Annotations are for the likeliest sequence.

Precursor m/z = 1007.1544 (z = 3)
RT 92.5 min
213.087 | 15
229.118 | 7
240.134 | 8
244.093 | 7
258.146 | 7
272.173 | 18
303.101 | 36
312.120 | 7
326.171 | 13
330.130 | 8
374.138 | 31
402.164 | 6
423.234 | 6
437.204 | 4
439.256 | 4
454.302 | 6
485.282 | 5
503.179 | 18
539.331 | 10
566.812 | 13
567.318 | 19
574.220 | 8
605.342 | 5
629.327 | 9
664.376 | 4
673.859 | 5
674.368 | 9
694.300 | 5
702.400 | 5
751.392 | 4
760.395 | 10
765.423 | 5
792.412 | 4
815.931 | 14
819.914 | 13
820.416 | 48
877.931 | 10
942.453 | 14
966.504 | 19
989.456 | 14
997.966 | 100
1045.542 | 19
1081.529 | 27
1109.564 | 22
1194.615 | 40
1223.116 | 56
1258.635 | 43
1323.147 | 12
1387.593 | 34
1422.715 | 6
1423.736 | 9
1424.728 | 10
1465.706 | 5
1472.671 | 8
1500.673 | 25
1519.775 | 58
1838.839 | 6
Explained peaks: 423.234 = y3; 664.376 = y5; 765.423 = y6; 966.504 = y8; 1081.529 = y9; 1194.615 = y10; 1422.715 = y12; 1519.775 = y13; 760.395 = y13++; 1387.593 = b11; 694.300 = b11++; 1500.673 = b12; 751.392 = y13-H2O++; 437.204 = b7-H2O++; 326.171 = internal IPD; 439.256 = internal IPDI
Putative peptide: ERQQYEGYGFEIPDILDSNTLQTFR
Match confidence: 90%
Competing matches: -
Chemical formula: C134H199N35O45; Calculated mass: 3018.4359 Da; Mass error: +1.8 ppm; Intensity explained: 28%; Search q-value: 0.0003; Protein match: Translation machinery-associated protein 16 (Tma16, Q9CR02); Location: 120-144; Species: Mus musculus; Measured neutral mass: 3018.441 Da; Order taken from the database: E1-E11, D14-I15, S18-N19, L21-Q22, T23-R25

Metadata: Sample organism: Mus musculus. Experimental condition: material: nuclear extract; extract: GFP-trap immunoprecipitate. Digested with trypsin. Spectra from Q Exactive HF-X, fragmentation method HCD.